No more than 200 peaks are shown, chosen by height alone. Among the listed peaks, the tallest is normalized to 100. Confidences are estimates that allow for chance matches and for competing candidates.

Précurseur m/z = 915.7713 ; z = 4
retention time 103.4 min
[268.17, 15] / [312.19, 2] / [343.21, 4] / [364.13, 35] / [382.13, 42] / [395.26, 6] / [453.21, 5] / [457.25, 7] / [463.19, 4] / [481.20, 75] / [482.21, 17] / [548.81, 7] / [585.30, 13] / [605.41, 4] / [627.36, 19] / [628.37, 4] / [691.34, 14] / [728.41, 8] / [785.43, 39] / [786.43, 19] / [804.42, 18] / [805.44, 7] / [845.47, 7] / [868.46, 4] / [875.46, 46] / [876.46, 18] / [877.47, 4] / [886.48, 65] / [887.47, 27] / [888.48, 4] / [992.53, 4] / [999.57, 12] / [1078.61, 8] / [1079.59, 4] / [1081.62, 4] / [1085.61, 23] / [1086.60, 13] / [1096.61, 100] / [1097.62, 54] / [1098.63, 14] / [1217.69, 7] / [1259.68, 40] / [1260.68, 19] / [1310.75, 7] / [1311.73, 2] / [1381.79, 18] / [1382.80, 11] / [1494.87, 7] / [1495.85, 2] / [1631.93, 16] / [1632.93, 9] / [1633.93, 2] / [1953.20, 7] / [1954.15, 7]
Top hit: (+42.01)-DSHVPILAPLPIGFAVFLVHLATIPITGTGINPAR
Estimated confidence: 0.85
Close rivals: none
Molecular formula: C173H275N43O44
Cleavages seen: 18 of 34
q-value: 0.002
Order not fixed by the main ion series: D1-H3, P5-I6, P9-L10, P11-V19, T23-I24, G30-I31, P33-R35
Annotation:
mz,ion
343.21,y3+
457.25,y4+
627.36,y6+
728.41,y7+
785.43,y8+
886.48,y9+
999.57,y10+
1096.61,y11+
548.81,y11++
1310.75,y13+
1381.79,y14+
1494.87,y15+
1631.93,y16+
382.13,b3+
481.20,b4+
691.34,b6+
804.42,b7+
875.46,b8+
1085.61,b10+
868.46,y9-H2O+
1078.61,y11-H2O+
1079.59,y11-NH3+
364.13,b3-H2O+
463.19,b4-H2O+
453.21,a4+
268.17,int PIG
312.19,int TIP
395.26,int PILA
605.41,int PILAPL
482.21,b4+ isotope
628.37,y6+ isotope
786.43,y8+ isotope
876.46,b8+ isotope
877.47,b8+ 2nd isotope
887.47,y9+ isotope
888.48,y9+ 2nd isotope
1086.60,b10+ isotope
1097.62,y11+ isotope
1098.63,y11+ 2nd isotope
1382.80,y14+ isotope
1632.93,y16+ isotope
1633.93,y16+ 2nd isotope

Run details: Taxon: Arabidopsis thaliana. Sample conditions: strain: Col-0; material: roots; treatment: naphthyl acetic acid; dose: 5 µM; time: 3 days after treatment (17 days growth); medium: 0.3x Murashige and Skoog, 1% sucrose, liquid; extract: anti-GFP co-immunoprecipitation of crosslinked microsomes. The sample was digested using trypsin. Spectra were acquired on Q Exactive.